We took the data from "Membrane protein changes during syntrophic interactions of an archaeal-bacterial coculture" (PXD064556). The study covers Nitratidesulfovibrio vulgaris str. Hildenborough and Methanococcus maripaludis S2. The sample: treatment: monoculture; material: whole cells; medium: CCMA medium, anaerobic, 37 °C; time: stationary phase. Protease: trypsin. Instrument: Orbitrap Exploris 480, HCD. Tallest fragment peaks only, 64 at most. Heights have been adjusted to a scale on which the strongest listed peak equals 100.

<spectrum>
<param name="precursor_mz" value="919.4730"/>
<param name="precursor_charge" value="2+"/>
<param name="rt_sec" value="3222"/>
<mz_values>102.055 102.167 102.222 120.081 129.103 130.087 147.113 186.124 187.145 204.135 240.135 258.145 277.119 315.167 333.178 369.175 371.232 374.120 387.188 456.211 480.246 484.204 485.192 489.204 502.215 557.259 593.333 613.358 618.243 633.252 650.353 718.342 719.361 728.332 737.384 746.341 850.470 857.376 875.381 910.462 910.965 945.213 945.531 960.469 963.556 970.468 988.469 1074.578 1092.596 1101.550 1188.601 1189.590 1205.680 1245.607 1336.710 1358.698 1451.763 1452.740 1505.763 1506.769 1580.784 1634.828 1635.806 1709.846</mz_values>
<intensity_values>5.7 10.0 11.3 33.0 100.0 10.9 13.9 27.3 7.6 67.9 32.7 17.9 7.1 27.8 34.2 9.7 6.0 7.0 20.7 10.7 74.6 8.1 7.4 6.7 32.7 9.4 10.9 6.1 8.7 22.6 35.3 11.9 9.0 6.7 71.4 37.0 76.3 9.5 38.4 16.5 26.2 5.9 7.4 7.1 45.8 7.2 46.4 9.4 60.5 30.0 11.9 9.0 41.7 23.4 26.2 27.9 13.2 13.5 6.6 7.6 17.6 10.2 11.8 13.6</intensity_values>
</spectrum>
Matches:
1) KEEDMLEILSGIFEGK, 0.99
Modifications: none; Calculated mass: 1836.9179 Da; Explained intensity: 91%; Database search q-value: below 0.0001; Source protein: Chorismate synthase (aroC, Q6LXL7); Protein positions: 58-73; Neutral mass: 1836.931 Da
Fragment matches: imm. E = 102.06, imm. F = 120.08, y1-H2O = 129.10, y1-NH3 = 130.09, y1 = 147.11, y2-H2O = 186.12, y2 = 204.14, b2-H2O = 240.14, b2 = 258.15, internal FE = 277.12, y3-H2O = 315.17, y3 = 333.18, b3-H2O = 369.18, internal ILSG = 371.23, internal EED = 374.12, b3 = 387.19, y4 = 480.25, b4-H2O = 484.20, b4-NH3 = 485.19, internal EDML = 489.20, b4 = 502.22, y5 = 593.33, b5 = 633.25, y6 = 650.35, a6 = 718.34, b6-H2O = 728.33, y7 = 737.38, b6 = 746.34, y8 = 850.47, b7-H2O = 857.38, b7 = 875.38, prec-H2O^2 = 910.46, prec-NH3^2 = 910.97, y9-H2O = 945.53, a8 = 960.47, y9 = 963.56, b8-H2O = 970.47, b8 = 988.47, y10-H2O = 1074.58, y10 = 1092.60, b9 = 1101.55, y11 = 1205.68, b11 = 1245.61, y12 = 1336.71, b12 = 1358.70, y13 = 1451.76, b13 = 1505.76, b13 13C = 1506.77, y14 = 1580.78, y15 = 1709.85